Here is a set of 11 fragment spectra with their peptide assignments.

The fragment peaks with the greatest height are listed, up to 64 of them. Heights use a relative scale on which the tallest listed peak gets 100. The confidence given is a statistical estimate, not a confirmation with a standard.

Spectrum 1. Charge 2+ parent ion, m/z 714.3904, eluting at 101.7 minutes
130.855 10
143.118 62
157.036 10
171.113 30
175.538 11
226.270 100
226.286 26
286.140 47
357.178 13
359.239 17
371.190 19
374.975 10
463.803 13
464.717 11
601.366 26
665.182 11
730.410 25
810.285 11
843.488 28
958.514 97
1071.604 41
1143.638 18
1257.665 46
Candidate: AVDALDLELEALR (prob. 99%)
Formula: C62H106N16O22
Explained peaks: a2 143.118, b2 171.113, b3 286.140, b4 357.178, y3 359.239, y5 601.366, y6 730.410, y7 843.488, y8 958.514, y9 1071.604, y11 1257.665

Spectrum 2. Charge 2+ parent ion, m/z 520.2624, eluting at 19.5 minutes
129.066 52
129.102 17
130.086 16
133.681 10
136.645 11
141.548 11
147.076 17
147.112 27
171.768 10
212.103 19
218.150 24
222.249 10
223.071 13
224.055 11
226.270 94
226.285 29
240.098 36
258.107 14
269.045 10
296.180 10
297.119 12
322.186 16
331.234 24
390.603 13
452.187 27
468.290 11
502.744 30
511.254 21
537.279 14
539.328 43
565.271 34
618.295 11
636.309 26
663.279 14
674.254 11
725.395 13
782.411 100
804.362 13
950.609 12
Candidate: EQGGEAHLAK (prob. 99%)
Formula: C43H70N14O16
Explained peaks: y1-18 129.102, y1-17 130.086, y1 147.112, y2 218.150, b2-18 240.098, b2 258.107, b3-18 297.119, int AHL 322.186, y3 331.234, y4 468.290, precursor-18^2+ 511.254, y5 539.328, y7 725.395, y8 782.411, b8-18 804.362

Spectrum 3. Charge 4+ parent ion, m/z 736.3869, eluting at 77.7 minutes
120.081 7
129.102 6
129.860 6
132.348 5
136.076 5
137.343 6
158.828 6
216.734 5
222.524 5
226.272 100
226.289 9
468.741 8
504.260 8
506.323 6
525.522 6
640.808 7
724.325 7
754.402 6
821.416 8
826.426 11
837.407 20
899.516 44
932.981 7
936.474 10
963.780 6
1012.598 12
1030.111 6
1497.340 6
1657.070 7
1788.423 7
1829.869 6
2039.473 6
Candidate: SVPHSTDIVAAGGVGSGSSTYIPDLEGLKK (prob. 90%)
Formula: C128H208N34O45
Explained peaks: y1-18 129.102, immonium Y 136.076, b9^2+ 468.741, b10^2+ 504.260, b7 724.325, y14^2+ 754.402, y16^2+ 826.426, b8 837.407, y8 899.516, y19^2+ 932.981, b9 936.474, y9 1012.598

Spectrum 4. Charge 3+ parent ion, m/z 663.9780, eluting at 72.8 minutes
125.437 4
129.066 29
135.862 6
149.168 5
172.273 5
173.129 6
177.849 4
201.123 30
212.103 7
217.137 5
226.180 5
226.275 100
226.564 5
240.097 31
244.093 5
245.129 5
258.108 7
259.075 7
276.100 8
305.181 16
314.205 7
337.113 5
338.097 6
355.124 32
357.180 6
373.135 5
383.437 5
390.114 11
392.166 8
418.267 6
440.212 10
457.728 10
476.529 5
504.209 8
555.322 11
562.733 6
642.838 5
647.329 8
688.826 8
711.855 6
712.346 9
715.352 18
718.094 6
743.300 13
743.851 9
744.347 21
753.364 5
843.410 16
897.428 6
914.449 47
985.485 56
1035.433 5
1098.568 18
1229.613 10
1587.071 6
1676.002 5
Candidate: EQDIQM[+15.9949]MLAAQC[+57.0215]HLGTK (prob. 98%)
Formula: C81H136N24O28S3
Explained peaks: y4-17^2+ 201.123, int ML-28 217.137, b2-18 240.097, int QD 244.093, int ML 245.129, b2 258.108, int QM[+15.9949] 276.100, y3 305.181, b3-18 355.124, b3 373.135, int M[+15.9949]ML 392.166, y4 418.267, y8^2+ 457.728, int DIQM[+15.9949] 504.209, y5 555.322, y12^2+ 688.826, y6 715.352, b6-18 743.300, y13-18^2+ 743.851, y13-17^2+ 744.347, y7 843.410, y8-17 897.428, y8 914.449, y9 985.485, y10 1098.568, y11 1229.613

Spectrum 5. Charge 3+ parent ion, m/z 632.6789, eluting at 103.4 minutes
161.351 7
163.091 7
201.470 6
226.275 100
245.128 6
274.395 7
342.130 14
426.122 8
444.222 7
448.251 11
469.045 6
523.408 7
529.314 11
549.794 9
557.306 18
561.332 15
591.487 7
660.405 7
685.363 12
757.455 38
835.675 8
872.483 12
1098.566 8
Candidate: AGLPFAGALPEDPVLSSVR (prob. 90%)
Formula: C86H138N22O26
Explained peaks: int PED 342.130, int PFAGA 444.222, y4 448.251, a6 529.314, y10^2+ 549.794, b6 557.306, y5 561.332, y6 660.405, b8 685.363, y7 757.455, y8 872.483, y10 1098.566

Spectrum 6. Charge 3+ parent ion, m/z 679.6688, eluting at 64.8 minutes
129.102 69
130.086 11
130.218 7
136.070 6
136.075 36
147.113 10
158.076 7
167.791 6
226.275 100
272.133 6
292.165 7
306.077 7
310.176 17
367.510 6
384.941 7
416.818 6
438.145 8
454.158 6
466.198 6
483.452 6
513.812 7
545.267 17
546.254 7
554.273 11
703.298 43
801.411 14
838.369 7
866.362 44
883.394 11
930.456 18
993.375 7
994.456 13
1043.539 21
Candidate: DRNSTEYKLETFGSVYK (prob. 99%)
Formula: C90H137N23O31
Explained peaks: y1-18 129.102, y1-17 130.086, immonium Y 136.075, y1 147.113, b2 272.133, y2-18 292.165, y2 310.176, b9-18^2+ 545.267, b9^2+ 554.273, b6 703.298, y7 801.411, a7 838.369, b7 866.362, y8 930.456, b8 994.456, y9 1043.539

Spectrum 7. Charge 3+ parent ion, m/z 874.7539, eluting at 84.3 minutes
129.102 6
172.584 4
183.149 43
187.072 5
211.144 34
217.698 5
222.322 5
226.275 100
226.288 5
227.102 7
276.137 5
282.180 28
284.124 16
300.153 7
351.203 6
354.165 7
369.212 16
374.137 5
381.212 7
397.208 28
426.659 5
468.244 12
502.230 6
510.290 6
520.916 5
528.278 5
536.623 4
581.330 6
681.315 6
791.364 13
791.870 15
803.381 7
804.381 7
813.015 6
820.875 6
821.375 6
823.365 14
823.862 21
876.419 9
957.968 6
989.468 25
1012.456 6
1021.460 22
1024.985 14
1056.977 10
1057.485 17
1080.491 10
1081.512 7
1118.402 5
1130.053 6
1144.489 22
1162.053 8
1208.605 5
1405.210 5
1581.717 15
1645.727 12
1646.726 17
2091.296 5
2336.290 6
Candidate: ADLPIAPEGLPEM[+15.9949]KPEDM[+15.9949]QFFSK (prob. 90%)
Formula: C117H180N26O38S2
Explained peaks: y1-18 129.102, b2 187.072, int PIA 282.180, int PEG 284.124, b3 300.153, a4 369.212, int PEM[+15.9949] 374.137, y3 381.212, b4 397.208, int PEM[+15.9949]K 502.230, b5 510.290, y4 528.278, b6 581.330, y13-64^2+ 791.364, y13-64^2+ iso1 791.870, y6 803.381, y6 iso1 804.381, y13^2+ 823.365, y13^2+ iso1 823.862, y17-64^2+ 989.468, y17-18^2+ 1012.456, y17^2+ 1021.460, y18-64^2+ 1024.985, y18^2+ 1056.977, y18^2+ iso1 1057.485, y9-64 1080.491, y20-64^2+ 1130.053, y9 1144.489, y20^2+ 1162.053, y13-64 1581.717, y13 1645.727, y13 iso1 1646.726

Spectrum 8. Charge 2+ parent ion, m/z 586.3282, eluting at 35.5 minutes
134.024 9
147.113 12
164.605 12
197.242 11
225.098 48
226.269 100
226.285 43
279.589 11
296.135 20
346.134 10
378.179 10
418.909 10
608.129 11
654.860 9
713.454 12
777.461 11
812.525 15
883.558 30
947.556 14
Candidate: SHAVVM[+15.9949]LTAVK (prob. 90%)
Formula: C51H90N14O15S
Explained peaks: y1 147.113, b2 225.098, b3 296.135, y7-64 713.454, y7 777.461, y8-64 812.525, y9-64 883.558, y9 947.556

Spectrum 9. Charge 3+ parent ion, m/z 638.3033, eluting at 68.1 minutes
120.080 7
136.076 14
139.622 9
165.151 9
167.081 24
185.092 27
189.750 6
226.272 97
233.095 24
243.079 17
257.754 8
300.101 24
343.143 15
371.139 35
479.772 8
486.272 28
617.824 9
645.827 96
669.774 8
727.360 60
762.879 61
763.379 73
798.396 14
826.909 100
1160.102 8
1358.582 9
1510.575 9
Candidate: EMGAAYGFDLSRPAANSR (prob. 90%)
Formula: C81H125N25O27S
Explained peaks: immonium F 120.080, immonium Y 136.076, a2 233.095, b2-18 243.079, b3-18 300.101, b4-18 371.139, y9^2+ 486.272, y12^2+ 645.827, y13^2+ 727.360, y14^2+ 762.879, y14^2+ iso1 763.379, y15^2+ 798.396, y16^2+ 826.909

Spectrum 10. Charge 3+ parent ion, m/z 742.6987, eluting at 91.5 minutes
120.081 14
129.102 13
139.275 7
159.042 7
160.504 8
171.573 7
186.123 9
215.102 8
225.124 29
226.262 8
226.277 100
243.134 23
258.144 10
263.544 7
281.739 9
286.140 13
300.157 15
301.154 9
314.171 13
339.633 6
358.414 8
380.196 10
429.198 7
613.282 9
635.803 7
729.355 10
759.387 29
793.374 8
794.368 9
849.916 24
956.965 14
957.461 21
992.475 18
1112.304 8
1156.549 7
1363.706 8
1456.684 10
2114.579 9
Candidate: [+42.0106]-SIADVLEGKDYSFPKEEEK (prob. 90%)
Formula: C99H152N22O36
Explained peaks: immonium F 120.081, y1-18 129.102, int GK 186.123, int DV 215.102, b2-18 225.124, b2 243.134, y2-18 258.144, int ADV 286.140, int IAD 300.157, b3 314.171, y6^2+ 380.196, b4 429.198, int PKEEE 613.282, y6 759.387, y13^2+ 793.374, y14^2+ 849.916, y16^2+ 956.965, y16^2+ iso1 957.461, y17^2+ 992.475, y9 1156.549, y12 1456.684

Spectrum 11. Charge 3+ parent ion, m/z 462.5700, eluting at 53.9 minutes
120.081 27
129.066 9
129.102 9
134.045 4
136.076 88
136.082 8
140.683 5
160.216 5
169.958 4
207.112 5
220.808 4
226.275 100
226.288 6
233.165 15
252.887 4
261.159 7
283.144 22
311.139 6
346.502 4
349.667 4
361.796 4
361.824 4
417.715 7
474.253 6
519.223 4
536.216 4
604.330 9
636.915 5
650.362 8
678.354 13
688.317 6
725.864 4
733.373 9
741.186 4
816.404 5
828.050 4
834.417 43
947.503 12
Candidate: GAYFLTEDDKVK (prob. 90%)
Formula: C63H96N14O21
Explained peaks: immonium F 120.081, b2 129.066, y1-18 129.102, immonium Y 136.076, int FL-28 233.165, int FL 261.159, int YF-28 283.144, int YF 311.139, y7^2+ 417.715, y8^2+ 474.253, y5 604.330, y6 733.373, y7-18 816.404, y7 834.417, y8 947.503

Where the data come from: Species in the dataset: Synechocystis sp. PCC 6803 and Chlamydomonas reinhardtii. Sample details: extract: co-immunoprecipitation eluate, in-gel trypsin digest. The proteins had been digested by trypsin. The technique used to fragment the peptides was HCD.